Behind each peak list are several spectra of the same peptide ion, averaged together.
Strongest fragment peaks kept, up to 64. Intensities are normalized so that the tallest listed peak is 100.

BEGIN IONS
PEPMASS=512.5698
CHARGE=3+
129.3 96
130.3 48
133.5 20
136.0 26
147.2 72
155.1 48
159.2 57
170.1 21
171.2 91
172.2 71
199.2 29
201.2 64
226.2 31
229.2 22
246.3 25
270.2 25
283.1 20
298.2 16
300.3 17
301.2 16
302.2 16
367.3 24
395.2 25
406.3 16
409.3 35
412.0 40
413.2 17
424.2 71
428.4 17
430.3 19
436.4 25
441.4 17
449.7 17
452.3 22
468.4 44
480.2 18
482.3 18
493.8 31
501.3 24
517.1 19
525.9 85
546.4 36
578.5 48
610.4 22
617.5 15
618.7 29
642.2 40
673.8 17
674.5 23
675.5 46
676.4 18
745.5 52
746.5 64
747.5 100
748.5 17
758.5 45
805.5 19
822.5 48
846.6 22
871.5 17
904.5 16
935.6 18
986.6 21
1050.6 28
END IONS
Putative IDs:
* GNQWDLM(ox)EHYVK | 0.99
PTMs: oxidation on M7; Molecular formula: C68H98N18O21S; Cleavages seen: 10 of 11; Residues whose order the peaks leave open: N2-Q3
Annotation:
525.9 y8 2+
147.2 y1
159.2 immonium W
155.1 b2-NH3
822.5 y6
675.5 y5
468.4 y7 2+
412.0 y6 2+
546.4 y4
409.3 y3
493.8 y11 3+
1050.6 y8
136.0 immonium Y
246.3 y2
229.2 y2-NH3
805.5 y6-NH3
935.6 y7
676.4 y5 13C
300.3 b3

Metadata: The specimen is from Zea mays. Fragmentation was done with HCD. Fragment tolerance: 0.5 m/z.